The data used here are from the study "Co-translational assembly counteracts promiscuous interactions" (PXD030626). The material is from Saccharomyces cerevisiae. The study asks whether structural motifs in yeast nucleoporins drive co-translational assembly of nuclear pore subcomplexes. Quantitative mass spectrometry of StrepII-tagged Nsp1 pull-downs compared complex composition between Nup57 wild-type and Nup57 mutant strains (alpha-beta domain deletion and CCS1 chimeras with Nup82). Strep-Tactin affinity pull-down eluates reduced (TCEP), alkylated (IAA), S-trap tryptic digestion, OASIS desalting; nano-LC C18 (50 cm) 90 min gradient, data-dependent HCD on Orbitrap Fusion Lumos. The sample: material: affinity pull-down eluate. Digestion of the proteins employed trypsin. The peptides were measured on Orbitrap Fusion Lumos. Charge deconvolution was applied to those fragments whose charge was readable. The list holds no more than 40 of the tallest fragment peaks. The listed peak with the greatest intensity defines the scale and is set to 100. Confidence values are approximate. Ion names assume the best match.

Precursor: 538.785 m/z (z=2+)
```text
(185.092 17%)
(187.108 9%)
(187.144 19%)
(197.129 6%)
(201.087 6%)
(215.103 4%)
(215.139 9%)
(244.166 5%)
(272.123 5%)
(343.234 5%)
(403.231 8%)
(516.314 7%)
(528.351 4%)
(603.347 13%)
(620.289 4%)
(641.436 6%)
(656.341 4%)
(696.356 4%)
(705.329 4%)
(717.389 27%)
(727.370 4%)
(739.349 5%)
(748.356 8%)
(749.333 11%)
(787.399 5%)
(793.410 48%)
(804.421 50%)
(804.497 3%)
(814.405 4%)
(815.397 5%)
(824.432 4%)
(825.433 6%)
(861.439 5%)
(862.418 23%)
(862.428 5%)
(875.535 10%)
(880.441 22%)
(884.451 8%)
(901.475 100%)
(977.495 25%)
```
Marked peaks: 197.129 b2 | 696.356 y6 | 793.410 y7 | 862.428 y8-18 | 880.441 y8 | 977.495 y9
Putative peptide: VPSPTGEYVK (high)
Modifications: none
Formula: C49H77N11O16
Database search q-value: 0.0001
Taxon: Saccharomyces cerevisiae
Measured neutral mass: 1075.555 Da
Stretches of unproven order: T5-K10